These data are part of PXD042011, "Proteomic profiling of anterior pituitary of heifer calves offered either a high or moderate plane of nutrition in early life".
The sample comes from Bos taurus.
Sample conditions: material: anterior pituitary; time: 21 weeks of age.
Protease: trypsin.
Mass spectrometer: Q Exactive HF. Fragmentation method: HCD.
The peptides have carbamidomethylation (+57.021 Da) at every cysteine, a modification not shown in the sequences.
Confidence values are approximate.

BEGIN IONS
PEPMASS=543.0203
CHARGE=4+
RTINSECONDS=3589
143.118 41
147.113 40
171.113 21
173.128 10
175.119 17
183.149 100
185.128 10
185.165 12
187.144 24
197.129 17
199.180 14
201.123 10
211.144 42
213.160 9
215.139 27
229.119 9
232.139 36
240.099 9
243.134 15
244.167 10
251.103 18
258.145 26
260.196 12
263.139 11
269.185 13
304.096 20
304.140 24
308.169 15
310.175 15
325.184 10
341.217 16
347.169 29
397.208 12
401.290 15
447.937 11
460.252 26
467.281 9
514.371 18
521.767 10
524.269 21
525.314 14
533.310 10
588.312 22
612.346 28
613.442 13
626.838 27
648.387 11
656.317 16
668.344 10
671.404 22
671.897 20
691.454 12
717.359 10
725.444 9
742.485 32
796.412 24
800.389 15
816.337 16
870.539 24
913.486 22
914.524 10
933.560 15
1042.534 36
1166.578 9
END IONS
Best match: VAHSFNCTPIEGMLSHQLK
Confidence: very high, 99%
Modifications: only the fixed ones | Molecular formula: C94H149N27O28S2 | Theoretical neutral mass: 2168.0507 Da | Share of listed intensity explained: 25% | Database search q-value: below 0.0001 | From protein: Proliferation-associated protein 2G4 (PA2G4, Q3ZBH5) | Location: 173-191 | Precursor neutral mass: 2168.052 Da | Residues the ladder does not order: V1-A2, S4-N6, P9-I10, G12-L14, H16-Q17
Ion assignments: a2 (143.118); y1 (147.113); b2 (171.113); y2 (260.196); b3 (308.169); internal PIEG (397.208); y9^2 (521.767); y4 (525.314); y5 (612.346); y11^2 (626.838); b6 (656.317); b7 (816.337); y8 (913.486); y9 (1042.534)